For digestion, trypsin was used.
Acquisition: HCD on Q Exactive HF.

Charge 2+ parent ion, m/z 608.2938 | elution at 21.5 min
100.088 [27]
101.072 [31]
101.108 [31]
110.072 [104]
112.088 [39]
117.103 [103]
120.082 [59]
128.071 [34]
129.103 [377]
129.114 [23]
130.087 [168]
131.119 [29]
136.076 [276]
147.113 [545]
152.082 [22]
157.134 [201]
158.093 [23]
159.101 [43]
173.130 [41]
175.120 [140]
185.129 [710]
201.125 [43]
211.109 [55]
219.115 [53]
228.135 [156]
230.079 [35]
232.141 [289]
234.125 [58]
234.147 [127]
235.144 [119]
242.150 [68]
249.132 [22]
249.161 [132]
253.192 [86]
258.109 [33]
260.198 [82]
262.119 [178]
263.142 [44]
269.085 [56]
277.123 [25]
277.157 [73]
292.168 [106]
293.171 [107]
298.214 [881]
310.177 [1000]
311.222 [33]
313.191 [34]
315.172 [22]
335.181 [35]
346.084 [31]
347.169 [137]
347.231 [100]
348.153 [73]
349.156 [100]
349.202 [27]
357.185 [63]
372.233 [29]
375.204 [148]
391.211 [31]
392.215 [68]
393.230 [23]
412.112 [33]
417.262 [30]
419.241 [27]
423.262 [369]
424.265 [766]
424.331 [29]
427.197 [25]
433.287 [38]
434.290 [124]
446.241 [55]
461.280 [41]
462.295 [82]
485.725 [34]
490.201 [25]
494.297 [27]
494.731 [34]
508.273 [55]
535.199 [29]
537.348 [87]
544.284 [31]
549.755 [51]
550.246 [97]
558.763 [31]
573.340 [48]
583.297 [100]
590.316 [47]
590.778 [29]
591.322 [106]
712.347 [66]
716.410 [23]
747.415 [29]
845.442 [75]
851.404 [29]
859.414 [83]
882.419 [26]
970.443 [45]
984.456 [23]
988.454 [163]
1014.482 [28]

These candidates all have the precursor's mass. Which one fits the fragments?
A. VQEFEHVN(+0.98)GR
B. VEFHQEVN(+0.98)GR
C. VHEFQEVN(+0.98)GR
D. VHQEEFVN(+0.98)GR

VQEFEHVN(+0.98)GR, option A. Matches among the b and y ions: 12 for A, 6 for B, 6 for C and 7 for D.

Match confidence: firm, 99%
Peak annotations: 175.12: y1 | 232.14: y2 | 347.17: y3 | 446.24: y4 | 583.30: y5 | 712.35: y6 | 859.41: y7 | 988.45: y8 | 494.73: y8(2+) | 558.76: y9(2+) | 228.14: b2 | 357.19: b3 | 984.46: b8 | 158.09: y1-17 | 970.44: y8-18 | 485.73: y8-18(2+) | 549.76: y9-18(2+) | 550.25: y9-17(2+) | 211.11: b2-17 | 851.40: b7-18 | 101.07: Imm-Q | 110.07: Imm-H | 112.09: Imm-R-17 | 120.08: Imm-F | 129.11: Imm-R